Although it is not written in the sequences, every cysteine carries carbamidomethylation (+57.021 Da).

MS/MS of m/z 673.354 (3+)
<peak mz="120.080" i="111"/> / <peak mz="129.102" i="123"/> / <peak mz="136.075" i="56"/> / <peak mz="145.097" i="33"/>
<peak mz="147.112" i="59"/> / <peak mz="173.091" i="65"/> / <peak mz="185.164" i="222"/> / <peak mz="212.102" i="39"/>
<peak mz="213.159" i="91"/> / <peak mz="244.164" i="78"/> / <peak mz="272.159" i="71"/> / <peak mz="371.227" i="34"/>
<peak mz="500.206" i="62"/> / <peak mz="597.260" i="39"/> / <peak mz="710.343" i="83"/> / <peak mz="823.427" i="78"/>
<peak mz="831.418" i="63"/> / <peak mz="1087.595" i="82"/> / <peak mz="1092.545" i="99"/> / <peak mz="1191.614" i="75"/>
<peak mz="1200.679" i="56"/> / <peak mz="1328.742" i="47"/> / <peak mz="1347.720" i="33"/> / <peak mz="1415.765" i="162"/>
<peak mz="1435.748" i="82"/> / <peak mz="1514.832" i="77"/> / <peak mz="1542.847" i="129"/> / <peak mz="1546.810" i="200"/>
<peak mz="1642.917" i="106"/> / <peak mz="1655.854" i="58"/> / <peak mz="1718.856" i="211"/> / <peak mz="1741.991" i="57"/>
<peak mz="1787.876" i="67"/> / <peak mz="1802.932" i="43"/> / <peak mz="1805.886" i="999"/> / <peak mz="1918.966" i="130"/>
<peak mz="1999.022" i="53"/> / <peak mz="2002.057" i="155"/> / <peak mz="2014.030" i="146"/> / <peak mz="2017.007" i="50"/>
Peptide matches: {"VLSGDMSQLPAGVRDFVAR": 0.99}
Modified residues: none | Intensity explained: 55% | Backbone bonds with an ion: 9 of 18 | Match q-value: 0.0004
Explained peaks:
120.080  immonium F
185.164  a2
213.159  b2
831.418  y15(2+)
1087.595  y10
1200.679  y11
1328.742  y12
1415.765  y13
1546.810  y14
1718.856  y16
1787.876  y17-18
1805.886  y17
1918.966  y18

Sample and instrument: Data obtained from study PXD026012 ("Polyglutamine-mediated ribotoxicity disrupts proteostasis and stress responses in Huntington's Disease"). Species in the dataset: Homo sapiens and Mus musculus. Sample conditions: method: HCD, Orbitrap MS/MS peak list (MaxQuant). The peptides come from proteins digested with trypsin. The peak lists were processed by MaxQuant, which moves fragments of known charge to their 1+ m/z.